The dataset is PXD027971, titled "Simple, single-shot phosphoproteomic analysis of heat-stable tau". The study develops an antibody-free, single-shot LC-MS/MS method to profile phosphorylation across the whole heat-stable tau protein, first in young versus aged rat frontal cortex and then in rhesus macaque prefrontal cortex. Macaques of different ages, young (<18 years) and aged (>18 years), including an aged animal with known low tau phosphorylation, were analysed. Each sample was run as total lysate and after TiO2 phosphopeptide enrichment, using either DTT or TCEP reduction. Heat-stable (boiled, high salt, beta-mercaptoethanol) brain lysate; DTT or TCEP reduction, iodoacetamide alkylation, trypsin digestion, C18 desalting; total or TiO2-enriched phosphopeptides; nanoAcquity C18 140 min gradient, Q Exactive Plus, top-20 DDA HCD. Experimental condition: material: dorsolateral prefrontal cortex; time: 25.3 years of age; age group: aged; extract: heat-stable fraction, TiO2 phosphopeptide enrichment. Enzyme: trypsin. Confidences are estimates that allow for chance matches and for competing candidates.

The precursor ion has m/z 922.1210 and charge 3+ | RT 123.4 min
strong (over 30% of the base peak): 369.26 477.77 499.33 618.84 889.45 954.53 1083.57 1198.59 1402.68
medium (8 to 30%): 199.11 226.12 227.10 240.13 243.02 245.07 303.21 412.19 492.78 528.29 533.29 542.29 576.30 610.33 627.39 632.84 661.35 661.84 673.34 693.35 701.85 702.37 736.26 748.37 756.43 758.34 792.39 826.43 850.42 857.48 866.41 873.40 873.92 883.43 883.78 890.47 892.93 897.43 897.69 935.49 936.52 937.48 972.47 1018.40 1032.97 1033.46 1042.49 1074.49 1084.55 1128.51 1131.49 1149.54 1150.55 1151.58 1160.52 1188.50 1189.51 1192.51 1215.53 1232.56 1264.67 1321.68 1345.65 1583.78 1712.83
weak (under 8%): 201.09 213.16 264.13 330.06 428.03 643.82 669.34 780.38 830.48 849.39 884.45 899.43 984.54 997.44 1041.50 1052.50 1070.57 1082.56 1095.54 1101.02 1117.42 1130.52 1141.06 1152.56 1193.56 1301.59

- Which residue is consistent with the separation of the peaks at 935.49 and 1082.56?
  The spacing comes out at 147.07. That corresponds to phenylalanine (F), residue mass 147.07.

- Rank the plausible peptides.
  VLRPPGGGSNFS[+79.9663]LGFDEPTEQPVRK
Estimated probability: 0.98
Also possible: -

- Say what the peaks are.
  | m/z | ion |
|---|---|
| 954.53 | y8 |
| 499.33 | y4 |
| 889.45 | parent-H3PO4 3+ |
| 477.77 | y8 2+ |
| 369.26 | b3 |
| 1402.68 | y12 |
| 1198.59 | y10 |
| 1083.57 | y9 |
| 1151.58 | b12-H3PO4 |
| 1712.83 | b17-H3PO4 |
| 935.49 | b10 |
| 533.29 | y9-H2O 2+ |
| 627.39 | y5 |
| 1583.78 | b16-H3PO4 |
| 661.35 | b14-H3PO4 2+ |
| 792.39 | b16-H3PO4 2+ |
| 857.48 | y7 |
| 936.52 | y8-H2O |
| 1264.67 | b13-H3PO4 |
| 199.11 | int(PT) |
| 226.12 | int(QP) |
| 1345.65 | y11 |
| 1321.68 | b14-H3PO4 |
| 632.84 | b13-H3PO4 2+ |
| 245.07 | int(DE) |
| 1149.54 | y22-H3PO4 2+ |
| 756.43 | y6 |
| 701.85 | y12 2+ |
| 542.29 | y9 2+ |
| 673.34 | y11 2+ |
| 227.10 | int(EP) |
| 303.21 | y2 |
| 576.30 | b12-H3PO4 2+ |
| 1052.50 | y20-H3PO4 2+ |
| 1082.56 | b11 |
| 1101.02 | y21-H3PO4 2+ |
| 213.16 | b2 |

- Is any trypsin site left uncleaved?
  Missed cleavage count: 1; located after R24.

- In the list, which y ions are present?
  y2, y4, y5, y6, y7, y8, y9, y10, y11 and y12.